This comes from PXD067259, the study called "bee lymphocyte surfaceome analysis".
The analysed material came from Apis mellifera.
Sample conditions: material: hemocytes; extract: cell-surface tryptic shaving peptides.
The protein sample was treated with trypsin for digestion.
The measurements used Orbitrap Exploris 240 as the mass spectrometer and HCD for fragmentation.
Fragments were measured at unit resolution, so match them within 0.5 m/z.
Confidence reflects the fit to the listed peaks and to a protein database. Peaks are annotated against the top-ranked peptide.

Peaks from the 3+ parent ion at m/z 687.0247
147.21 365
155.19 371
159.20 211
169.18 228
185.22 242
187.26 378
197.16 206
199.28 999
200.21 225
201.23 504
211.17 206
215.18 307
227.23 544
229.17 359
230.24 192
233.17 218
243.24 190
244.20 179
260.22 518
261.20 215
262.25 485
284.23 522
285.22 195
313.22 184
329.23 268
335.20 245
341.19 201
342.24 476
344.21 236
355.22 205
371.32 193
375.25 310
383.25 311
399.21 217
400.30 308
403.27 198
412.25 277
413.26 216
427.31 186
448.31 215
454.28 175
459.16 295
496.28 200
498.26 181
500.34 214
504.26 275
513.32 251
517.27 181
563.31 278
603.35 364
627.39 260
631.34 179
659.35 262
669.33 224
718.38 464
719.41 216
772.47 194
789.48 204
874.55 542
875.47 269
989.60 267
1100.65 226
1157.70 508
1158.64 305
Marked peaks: 147.21 (y1) | 199.28 (a2) | 227.23 (b2) | 243.24 (y2-NH3) | 260.22 (y2) | 342.24 (b3) | 375.25 (y3) | 427.31 (a4) | 504.26 (y4) | 603.35 (y5) | 718.38 (y6) | 719.41 (y6 M+1) | 772.47 (b7-NH3) | 789.48 (b7) | 874.55 (y8) | 875.47 (y8 M+1) | 1100.65 (y10) | 1157.70 (y11) | 1158.64 (y11 M+1)
Best candidate: LIDLGNYIGPEGVDVEDIK (99%)
Formula: C92H147N21O32; Calculated mass: 2058.0521 Da; Share of listed intensity explained: 38%; Protein: UDP-glucose:glycoprotein glucosyltransferase isoform X1 (LOC412198, A0A7M7ISX2); Protein positions: 597-615; Organism: Apis mellifera; Termini: one end was not made by the enzyme